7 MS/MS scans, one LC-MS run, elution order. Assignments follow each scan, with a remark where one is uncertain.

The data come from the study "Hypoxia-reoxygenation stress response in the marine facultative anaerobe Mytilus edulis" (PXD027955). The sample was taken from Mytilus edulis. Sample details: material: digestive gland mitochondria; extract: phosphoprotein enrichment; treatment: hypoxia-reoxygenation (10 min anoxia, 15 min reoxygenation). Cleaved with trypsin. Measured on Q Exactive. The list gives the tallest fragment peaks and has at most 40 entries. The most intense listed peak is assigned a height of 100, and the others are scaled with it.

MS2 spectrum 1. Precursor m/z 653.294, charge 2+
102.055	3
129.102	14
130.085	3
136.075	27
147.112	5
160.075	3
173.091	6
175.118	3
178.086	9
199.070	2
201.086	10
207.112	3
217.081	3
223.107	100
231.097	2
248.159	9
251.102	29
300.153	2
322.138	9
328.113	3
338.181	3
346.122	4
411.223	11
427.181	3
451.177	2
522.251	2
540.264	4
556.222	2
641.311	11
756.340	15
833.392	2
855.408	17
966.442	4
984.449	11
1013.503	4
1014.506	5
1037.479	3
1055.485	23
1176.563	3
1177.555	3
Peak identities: no ion series assigned
Candidates: no reliable match
Measured neutral mass: 1304.573 Da

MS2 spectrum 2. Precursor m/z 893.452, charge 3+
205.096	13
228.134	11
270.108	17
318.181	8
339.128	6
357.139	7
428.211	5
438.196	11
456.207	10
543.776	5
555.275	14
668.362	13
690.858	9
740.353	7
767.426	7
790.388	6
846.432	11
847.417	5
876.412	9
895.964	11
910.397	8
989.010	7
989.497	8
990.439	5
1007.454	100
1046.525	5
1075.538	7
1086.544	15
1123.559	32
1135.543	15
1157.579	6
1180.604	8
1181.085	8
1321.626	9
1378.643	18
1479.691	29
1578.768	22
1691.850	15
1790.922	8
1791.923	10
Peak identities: no ion series assigned
Candidates: no peptide assigned
Measured neutral mass: 2677.334 Da

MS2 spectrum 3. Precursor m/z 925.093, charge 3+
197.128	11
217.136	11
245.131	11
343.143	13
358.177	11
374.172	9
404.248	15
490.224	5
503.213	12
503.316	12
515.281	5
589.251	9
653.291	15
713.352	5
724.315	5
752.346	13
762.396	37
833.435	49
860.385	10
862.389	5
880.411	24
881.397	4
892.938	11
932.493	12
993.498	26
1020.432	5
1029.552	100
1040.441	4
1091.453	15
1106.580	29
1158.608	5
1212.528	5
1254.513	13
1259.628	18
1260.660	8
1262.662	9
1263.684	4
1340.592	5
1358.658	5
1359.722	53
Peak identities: no ion series assigned
Candidates: unknown
Measured neutral mass: 2772.257 Da

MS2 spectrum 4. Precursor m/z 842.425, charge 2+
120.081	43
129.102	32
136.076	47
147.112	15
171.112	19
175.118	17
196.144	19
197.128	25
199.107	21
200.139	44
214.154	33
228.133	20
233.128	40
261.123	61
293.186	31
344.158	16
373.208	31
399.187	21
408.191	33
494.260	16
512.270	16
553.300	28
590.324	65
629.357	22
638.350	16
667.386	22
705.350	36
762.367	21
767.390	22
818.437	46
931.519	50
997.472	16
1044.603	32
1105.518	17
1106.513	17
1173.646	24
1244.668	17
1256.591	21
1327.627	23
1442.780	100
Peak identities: no ion series assigned
Candidates: no peptide assigned
Measured neutral mass: 1682.835 Da
Some peaks fit a peptide that may have been co-isolated: QLPTAELLLDGTSAVR (2+), giving 175.118 -> y1; 590.324 -> y6; 705.350 -> y7; 818.437 -> y8; 931.519 -> y9; 1044.603 -> y10; 1173.646 -> y11; 1442.780 -> y14

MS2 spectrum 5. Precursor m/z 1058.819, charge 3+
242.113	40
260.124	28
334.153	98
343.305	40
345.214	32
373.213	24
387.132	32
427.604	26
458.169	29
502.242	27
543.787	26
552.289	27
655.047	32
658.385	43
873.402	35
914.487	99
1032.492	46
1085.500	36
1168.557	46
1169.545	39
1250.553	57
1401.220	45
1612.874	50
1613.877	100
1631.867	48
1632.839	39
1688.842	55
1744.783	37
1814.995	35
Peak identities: no ion series assigned
Candidates: none found
Measured neutral mass: 3173.435 Da

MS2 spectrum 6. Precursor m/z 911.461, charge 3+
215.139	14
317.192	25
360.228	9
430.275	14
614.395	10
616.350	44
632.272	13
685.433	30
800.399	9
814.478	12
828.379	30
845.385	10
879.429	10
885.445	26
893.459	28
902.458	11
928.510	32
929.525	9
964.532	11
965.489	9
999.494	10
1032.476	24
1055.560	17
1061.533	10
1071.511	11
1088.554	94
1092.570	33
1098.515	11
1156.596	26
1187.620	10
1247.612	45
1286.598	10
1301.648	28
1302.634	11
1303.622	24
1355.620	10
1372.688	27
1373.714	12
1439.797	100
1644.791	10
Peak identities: no ion series assigned
Candidates: no confident match
Measured neutral mass: 2731.361 Da

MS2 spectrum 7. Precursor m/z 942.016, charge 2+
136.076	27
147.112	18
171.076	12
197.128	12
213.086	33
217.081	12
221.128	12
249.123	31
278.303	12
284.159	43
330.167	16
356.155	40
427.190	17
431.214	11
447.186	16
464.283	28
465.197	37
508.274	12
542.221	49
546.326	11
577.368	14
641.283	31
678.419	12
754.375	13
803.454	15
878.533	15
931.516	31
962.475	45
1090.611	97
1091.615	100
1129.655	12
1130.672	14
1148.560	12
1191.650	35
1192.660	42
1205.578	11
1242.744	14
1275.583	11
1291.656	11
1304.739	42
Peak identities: no ion series assigned
Candidates: no confident match
Measured neutral mass: 1882.017 Da